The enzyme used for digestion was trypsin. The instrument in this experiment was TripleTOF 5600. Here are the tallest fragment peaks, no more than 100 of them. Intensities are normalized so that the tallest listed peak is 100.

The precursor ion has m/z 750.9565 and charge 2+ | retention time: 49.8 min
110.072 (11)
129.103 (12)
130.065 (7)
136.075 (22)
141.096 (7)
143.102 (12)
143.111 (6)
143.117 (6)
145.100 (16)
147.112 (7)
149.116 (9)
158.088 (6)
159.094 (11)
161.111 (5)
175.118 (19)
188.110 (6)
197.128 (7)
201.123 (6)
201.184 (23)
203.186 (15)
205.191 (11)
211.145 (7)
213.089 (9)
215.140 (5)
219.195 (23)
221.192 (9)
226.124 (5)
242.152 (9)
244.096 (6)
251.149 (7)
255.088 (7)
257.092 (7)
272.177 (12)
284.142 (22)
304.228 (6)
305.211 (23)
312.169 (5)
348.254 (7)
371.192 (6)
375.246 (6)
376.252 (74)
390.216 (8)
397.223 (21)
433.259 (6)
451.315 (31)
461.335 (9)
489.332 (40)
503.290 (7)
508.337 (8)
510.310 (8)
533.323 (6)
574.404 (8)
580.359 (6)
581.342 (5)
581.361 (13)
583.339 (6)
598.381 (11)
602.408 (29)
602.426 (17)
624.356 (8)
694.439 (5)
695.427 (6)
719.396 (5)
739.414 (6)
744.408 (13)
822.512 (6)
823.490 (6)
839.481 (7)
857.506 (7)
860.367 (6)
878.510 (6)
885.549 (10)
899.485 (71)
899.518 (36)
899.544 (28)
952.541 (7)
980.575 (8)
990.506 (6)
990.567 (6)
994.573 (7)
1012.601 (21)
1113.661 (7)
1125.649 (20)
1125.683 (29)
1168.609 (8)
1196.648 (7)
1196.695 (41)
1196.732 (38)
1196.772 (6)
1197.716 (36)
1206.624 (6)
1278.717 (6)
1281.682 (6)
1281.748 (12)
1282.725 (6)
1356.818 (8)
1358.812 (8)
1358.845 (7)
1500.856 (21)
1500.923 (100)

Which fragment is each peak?
  175.118 y1
  390.216 y3
  503.290 y4
  899.518 y7
  1012.601 y8
  1125.683 y9
  376.252 b1
  489.332 b2
  602.426 b3
  885.549 b5
  994.573 y8-H2O
  348.254 a1
  461.335 a2
  1500.923 prec
  397.223 internal-LPW
  510.310 internal-LLPW
  159.094 W immonium

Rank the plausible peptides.
[iTRAQ8plex]-ALLPWLLSQR
Posterior probability: 0.98
Lower-ranked matches: none in contention

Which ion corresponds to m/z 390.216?
m/z: 390.216 | Ion: y3 | Description: the last 3 residues (SQR), charge 1+

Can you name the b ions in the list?
b1, b2, b3 and b5.

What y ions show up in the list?
y1, y3, y4, y7, y8 and y9.

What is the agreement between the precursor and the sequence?
The m/z calculates to 750.9638, so the error is -9.7 ppm.